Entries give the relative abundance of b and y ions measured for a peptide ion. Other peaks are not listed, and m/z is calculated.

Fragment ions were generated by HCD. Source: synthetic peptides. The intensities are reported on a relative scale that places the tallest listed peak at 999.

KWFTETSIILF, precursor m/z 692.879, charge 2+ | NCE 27
166.086	282	y1
279.170	614	y2
315.182	11	b2
392.254	28	y3
440.714	32	b7(2+)
462.250	30	b3
497.256	67	b8(2+)
553.798	70	b9(2+)
563.298	20	b4
610.340	16	b10(2+)
793.388	41	b6
880.420	244	b7
993.504	885	b8
1070.577	15	y9
1106.588	999	b9
1219.672	131	b10

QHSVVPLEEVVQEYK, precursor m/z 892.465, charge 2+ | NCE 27
147.113	17	y1
266.125	149	b2
310.176	56	y2
353.157	52	b3
439.219	34	y3
452.225	68	b4
551.294	240	b5
567.277	66	y4
666.346	62	y5
666.856	10	y11(2+)
737.880	13	b13(2+)
765.414	47	y6
819.412	20	b14(2+)
828.436	59	y14(2+)
894.457	37	y7
1023.499	26	y8
1118.584	10	b10
1136.583	14	y9
1217.652	15	b11
1233.636	999	y10
1332.705	206	y11
1431.773	62	y12
1518.805	237	y13

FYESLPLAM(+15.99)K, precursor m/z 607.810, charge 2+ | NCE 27
147.113	23	y1
288.165	35	y5(2+)
294.148	91	y2
311.139	501	b2
344.707	6	y6(2+)
365.185	107	y3
440.182	134	b3
452.744	9	y8(2+)
478.269	29	y4
527.214	72	b4
534.276	37	y9(2+)
575.322	999	y5
640.298	28	b5
688.406	146	y6
775.438	534	y7
904.481	925	y8
921.472	6	b8
1067.544	131	y9

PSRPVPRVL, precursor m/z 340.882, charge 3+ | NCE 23
132.102	9	y1
171.100	15	b3(2+)
185.092	4	b2
219.627	23	b4(2+)
231.170	3	y2
242.666	25	y4(2+)
269.161	80	b5(2+)
317.687	1	b6(2+)
387.271	9	y3
395.738	11	b7(2+)
418.777	44	y7(2+)
438.246	5	b4
445.272	5	b8(2+)
462.293	999	y8(2+)
484.324	230	y4
537.314	17	b5
583.393	4	y5
680.445	33	y6

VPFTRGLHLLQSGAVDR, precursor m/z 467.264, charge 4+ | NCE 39
175.119	999	y1
195.111	28	y3(2+)
197.128	58	b2
290.146	279	y2
389.214	405	y3
454.759	256	b8(2+)
460.251	281	y4
511.301	90	b9(2+)
517.273	448	y5
567.843	27	b10(2+)
604.305	739	y6
732.363	380	y7
771.451	85	b7
835.460	30	y15(2+)
845.448	226	y8
908.510	100	b8
958.532	49	y9
1021.594	17	b9

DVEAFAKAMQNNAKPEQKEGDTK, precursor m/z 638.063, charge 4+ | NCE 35
147.113	530	y1
215.103	905	b2
248.160	999	y2
344.145	386	b3
363.187	30	y3
403.206	21	y7(2+)
415.182	130	b4
420.209	188	y4
516.254	287	y9(2+)
539.268	28	b15(3+)
549.251	207	y5
573.277	23	y15(3+)
580.301	132	y10(2+)
615.820	28	y11(2+)
633.288	33	b6
639.655	112	y17(3+)
663.334	128	y18(3+)
672.841	47	y12(2+)
677.346	140	y6
712.357	140	y19(3+)
729.863	116	y13(2+)
736.036	175	y20(3+)
779.050	238	y21(3+)
793.892	81	y14(2+)
805.405	97	y7
832.420	37	b8
859.412	185	y15(2+)
894.931	335	y16(2+)
934.448	58	y8
958.978	107	y17(2+)
994.497	112	y18(2+)
1031.500	850	y9
1068.031	41	y19(2+)
1159.595	69	y10